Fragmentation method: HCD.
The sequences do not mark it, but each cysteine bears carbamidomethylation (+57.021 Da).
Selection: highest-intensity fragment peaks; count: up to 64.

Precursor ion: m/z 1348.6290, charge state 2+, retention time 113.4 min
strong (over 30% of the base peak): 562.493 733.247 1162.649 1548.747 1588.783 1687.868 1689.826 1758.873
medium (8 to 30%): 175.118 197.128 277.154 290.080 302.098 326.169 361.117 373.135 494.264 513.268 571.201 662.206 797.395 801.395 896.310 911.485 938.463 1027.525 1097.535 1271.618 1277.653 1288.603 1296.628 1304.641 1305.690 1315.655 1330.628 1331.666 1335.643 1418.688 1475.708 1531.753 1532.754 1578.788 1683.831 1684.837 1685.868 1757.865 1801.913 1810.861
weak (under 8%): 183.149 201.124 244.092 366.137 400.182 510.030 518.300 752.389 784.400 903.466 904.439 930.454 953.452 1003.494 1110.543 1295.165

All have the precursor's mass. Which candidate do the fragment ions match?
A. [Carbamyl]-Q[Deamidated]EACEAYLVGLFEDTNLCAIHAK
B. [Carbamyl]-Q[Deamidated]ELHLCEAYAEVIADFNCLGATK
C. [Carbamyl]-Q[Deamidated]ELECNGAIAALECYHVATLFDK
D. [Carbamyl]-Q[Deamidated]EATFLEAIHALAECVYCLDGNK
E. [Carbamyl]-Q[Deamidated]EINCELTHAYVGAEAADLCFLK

[Carbamyl]-Q[Deamidated]EACEAYLVGLFEDTNLCAIHAK, candidate A. Counting the matched b and y ions gives 11 for A, 1 for B, 1 for C, 2 for D and 1 for E.

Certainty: 0.90
Assignments: 1588.78 -> y14, 733.25 -> b6, 1687.87 -> y15, 361.12 -> internal-EAC, 1418.69 -> y12, 896.31 -> b7, 1532.75 -> y13 isotope, 373.14 -> b3, 1027.53 -> y9, 1271.62 -> y11, 1531.75 -> y13, 662.21 -> b5, 302.10 -> b2, 201.12 -> y2-NH3